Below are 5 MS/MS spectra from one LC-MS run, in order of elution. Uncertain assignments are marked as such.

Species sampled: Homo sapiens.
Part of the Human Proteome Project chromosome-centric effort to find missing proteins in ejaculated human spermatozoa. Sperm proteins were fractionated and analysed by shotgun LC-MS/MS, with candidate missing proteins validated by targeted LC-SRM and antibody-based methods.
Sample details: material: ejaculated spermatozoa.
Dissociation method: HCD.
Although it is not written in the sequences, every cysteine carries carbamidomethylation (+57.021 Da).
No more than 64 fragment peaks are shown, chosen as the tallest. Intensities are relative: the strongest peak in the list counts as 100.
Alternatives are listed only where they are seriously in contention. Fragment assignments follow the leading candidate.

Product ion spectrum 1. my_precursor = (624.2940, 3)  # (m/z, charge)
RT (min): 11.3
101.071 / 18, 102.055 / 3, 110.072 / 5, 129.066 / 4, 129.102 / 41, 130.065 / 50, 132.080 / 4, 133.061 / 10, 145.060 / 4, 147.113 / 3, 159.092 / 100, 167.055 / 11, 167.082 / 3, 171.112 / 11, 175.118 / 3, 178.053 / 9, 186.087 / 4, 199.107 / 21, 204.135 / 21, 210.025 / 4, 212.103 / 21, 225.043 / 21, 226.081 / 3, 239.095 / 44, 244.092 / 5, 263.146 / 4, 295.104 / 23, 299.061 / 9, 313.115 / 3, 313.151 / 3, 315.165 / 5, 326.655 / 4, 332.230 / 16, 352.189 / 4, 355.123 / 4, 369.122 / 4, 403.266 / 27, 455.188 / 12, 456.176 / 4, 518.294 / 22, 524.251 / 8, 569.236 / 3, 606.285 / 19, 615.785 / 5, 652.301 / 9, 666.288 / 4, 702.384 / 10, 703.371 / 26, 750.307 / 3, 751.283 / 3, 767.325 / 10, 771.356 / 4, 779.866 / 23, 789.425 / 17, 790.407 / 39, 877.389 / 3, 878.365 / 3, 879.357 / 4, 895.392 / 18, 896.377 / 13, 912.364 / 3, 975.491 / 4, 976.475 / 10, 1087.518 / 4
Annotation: 147.113 [y1 +K] | 204.135 [y2 +G] | 332.230 [y3 +K] | 403.266 [y4 +A] | 518.294 [y5 +N[Deamidated]] | 703.371 [y7 +GQ] | 352.189 [y7++] | 790.407 [y8 +S] | 976.475 [y9 +W] | 779.866 [y14++] | 199.107 [b2 +TP] | 313.151 [b3 +N] | 524.251 [b5 +PN] | 652.301 [b6 +Q] | 767.325 [b7 +D] | 895.392 [b8 +Q] | 129.102 [y1-H2O] | 315.165 [y6-NH3++] | 1087.518 [y10-NH3] | 771.356 [y14-NH3++] | 750.307 [b7-NH3] | 877.389 [b8-H2O] | 878.365 [b8-NH3] | 171.112 [a2] | 145.060 [internal-SG] | 186.087 [internal-GQ] | 212.103 [internal-PN] | 244.092 [internal-QD] | 455.188 [internal-PNQD] | 666.288 [internal-PNPNQD] | 101.071 [imm(Q)] | 159.092 [imm(W)]
Hits:
1) TPNPNQDQWSGQN[Deamidated]AKGK, probability 98%
Theoretical neutral mass: 1869.8606 Da
From protein: Semenogelin-2 (SEMG2, Q02383)
Neutral mass: 1869.860 Da

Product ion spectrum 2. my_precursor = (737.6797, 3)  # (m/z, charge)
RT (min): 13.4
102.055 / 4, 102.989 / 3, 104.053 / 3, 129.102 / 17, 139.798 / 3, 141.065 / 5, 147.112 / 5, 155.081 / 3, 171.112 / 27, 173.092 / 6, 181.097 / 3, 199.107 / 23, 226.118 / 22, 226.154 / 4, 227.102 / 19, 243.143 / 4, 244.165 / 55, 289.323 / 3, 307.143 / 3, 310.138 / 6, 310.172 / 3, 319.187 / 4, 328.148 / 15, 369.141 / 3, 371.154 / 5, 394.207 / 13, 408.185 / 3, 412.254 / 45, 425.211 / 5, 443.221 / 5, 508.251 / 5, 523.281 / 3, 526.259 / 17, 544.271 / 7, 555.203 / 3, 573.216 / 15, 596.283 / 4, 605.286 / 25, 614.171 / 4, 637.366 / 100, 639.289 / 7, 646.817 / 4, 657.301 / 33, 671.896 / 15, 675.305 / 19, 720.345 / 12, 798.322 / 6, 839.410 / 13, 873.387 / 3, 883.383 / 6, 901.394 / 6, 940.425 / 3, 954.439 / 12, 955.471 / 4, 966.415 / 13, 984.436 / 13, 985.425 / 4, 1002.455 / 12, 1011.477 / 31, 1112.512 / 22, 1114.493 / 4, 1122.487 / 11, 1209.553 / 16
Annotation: 147.112 [y1 +K] | 244.165 [y2 +P] | 412.254 [y4 +PA] | 637.366 [y6 +PQ] | 319.187 [y6++] | 839.410 [y8 +SD] | 954.439 [y9 +D] | 1011.477 [y10 +G] | 1112.512 [y11 +T] | 1209.553 [y12 +P] | 605.286 [y12++] | 720.345 [y14++ +ET] | 443.221 [b4] | 544.271 [b5 +T] | 675.305 [b6 +M] | 901.394 [b8 +PE] | 1002.455 [b9 +T] | 984.436 [b19++] | 129.102 [y1-H2O] | 226.154 [y2-H2O] | 523.281 [y5-NH3] | 596.283 [y12-H2O++] | 646.817 [y13-H2O++] | 940.425 [y18-NH3++] | 425.211 [b4-H2O] | 526.259 [b5-H2O] | 657.301 [b6-H2O] | 883.383 [b8-H2O] | 985.425 [b9-NH3] | 102.055 [a1] | 173.092 [a2] | 171.112 [internal-TP-CO] | 181.097 [internal-TP-H2O] | 199.107 [internal-TP] | 226.118 [internal-PQ] | 227.102 [internal-PE] | 243.143 [internal-NK] | 310.138 [internal-PET-H2O] | 328.148 [internal-PET] | 371.154 [internal-PTGD] | 394.207 [internal-PQPA] | 573.216 [internal-PTGDSD] | 104.053 [imm(M)]
Hits:
1) EANKTMPETPTGDSDPQPAPK, probability 99%
Theoretical neutral mass: 2210.0161 Da
From protein: Sperm protein associated with the nucleus on the X chromosome B1 (SPANXB1, Q9NS25)
Neutral mass: 2210.017 Da

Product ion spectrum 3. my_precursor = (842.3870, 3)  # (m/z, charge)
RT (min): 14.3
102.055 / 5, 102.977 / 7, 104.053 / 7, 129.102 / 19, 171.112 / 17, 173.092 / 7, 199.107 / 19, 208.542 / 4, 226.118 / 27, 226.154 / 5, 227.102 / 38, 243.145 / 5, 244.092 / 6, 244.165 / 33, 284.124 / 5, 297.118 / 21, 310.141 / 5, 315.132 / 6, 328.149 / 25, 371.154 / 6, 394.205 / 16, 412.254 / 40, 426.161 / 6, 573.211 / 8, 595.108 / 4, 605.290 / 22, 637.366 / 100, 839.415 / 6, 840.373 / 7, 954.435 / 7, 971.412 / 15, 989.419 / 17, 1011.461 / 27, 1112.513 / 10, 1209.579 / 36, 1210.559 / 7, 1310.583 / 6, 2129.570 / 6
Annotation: 244.165 [y2 +PK] | 412.254 [y4 +PA] | 637.366 [y6 +PQ] | 839.415 [y8 +SD] | 954.435 [y9 +D] | 1011.461 [y10 +G] | 1112.513 [y11 +T] | 1209.579 [y12 +P] | 605.290 [y12++] | 315.132 [b3 +EAN] | 989.419 [b9] | 129.102 [y1-H2O] | 226.154 [y2-H2O] | 297.118 [b3-H2O] | 426.161 [b4-H2O] | 840.373 [b8-H2O] | 971.412 [b9-H2O] | 102.055 [a1] | 173.092 [a2] | 171.112 [internal-TP-CO] | 199.107 [internal-TP] | 226.118 [internal-PQ] | 227.102 [internal-PE] | 243.145 [internal-NK] | 244.092 [internal-NE] | 310.141 [internal-PET-H2O] | 328.149 [internal-PET] | 371.154 [internal-PTGD] | 394.205 [internal-PQPA] | 573.211 [internal-PTGDSD] | 104.053 [imm(M)]
Hits:
1) EANEANKTMPETPTGDSDPQPAPK, probability 90%
Theoretical neutral mass: 2524.1388 Da
From protein: Sperm protein associated with the nucleus on the X chromosome B1 (SPANXB1, Q9NS25)
Neutral mass: 2524.139 Da

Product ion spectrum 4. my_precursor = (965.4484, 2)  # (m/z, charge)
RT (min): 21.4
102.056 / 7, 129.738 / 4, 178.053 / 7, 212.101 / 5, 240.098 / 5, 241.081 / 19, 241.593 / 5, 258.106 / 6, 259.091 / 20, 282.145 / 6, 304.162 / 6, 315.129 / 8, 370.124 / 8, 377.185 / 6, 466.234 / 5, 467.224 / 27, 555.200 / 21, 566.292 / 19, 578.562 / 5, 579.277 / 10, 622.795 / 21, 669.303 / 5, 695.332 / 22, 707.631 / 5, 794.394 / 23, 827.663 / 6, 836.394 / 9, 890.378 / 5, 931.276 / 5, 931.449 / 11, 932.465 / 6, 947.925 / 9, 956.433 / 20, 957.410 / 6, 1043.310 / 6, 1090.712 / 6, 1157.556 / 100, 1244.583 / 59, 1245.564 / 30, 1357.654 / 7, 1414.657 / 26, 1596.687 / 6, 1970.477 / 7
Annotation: 304.162 [y2 +ER] | 467.224 [y3 +Y] | 566.292 [y4 +V] | 695.332 [y5 +E] | 794.394 [y6 +V] | 931.449 [y7 +H] | 1157.556 [y9 +PE] | 579.277 [y9++] | 1244.583 [y10 +S] | 622.795 [y10++] | 1357.654 [y11 +L] | 836.394 [y14++ +EQG] | 259.091 [b2 +Q[Deamidated]E] | 241.081 [b2-H2O] | 370.124 [b3-H2O] | 555.200 [b5-H2O] | 102.056 [a1] | 956.433 [p-H2O++] | 240.098 [internal-EQ-H2O] | 258.106 [internal-EQ] | 315.129 [internal-EQG]
Hits:
1) Q[Deamidated]EEQGLSPEHVEVYER, probability 50%
2) QEEQGLSPEHVEVYER as its M+1 isotope, probability 45%
Deamidation and a 13C precursor both add about 1 Da.
From protein: Protamine-2 (PRM2, P04554)
Neutral mass: 1928.882 Da

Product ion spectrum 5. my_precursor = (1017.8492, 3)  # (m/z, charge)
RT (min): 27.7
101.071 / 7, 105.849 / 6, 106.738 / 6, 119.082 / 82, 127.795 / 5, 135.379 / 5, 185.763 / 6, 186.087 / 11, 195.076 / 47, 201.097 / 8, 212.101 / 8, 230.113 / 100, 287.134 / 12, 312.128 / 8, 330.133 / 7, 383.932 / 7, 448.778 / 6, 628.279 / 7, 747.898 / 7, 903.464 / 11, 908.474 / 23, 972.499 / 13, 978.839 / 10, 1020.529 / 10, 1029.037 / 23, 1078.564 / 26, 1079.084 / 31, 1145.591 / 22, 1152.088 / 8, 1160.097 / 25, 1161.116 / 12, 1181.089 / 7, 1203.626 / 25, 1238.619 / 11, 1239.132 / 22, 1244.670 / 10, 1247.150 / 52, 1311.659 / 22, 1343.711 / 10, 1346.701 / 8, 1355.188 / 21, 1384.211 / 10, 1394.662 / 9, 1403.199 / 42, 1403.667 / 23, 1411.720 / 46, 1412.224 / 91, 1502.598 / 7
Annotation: 903.464 [y7] | 1145.591 [y9 +NK] | 1244.670 [y10 +V] | 1343.711 [y11 +V] | 908.474 [y15++] | 972.499 [y16++ +Q] | 1029.037 [y17++ +L] | 1078.564 [y18++ +V] | 1160.097 [y19++ +Y] | 1203.626 [y20++ +S] | 1247.150 [y21++ +S] | 1411.720 [y25++] | 230.113 [b2 +TQ] | 287.134 [b3 +G] | 1020.529 [y17-NH3++] | 1238.619 [y21-NH3++] | 1403.199 [y25-NH3++] | 212.101 [b2-H2O] | 628.279 [b7-H2O] | 186.087 [internal-QG] | 101.071 [imm(Q)] | 1412.224 [y25++ isotope]
Hits:
1) TQGGSQSSYVLQTEELVVNKQQRETKN, probability 90%
Theoretical neutral mass: 3050.5269 Da
From protein: Semenogelin-2 (SEMG2, Q02383)
Neutral mass: 3050.526 Da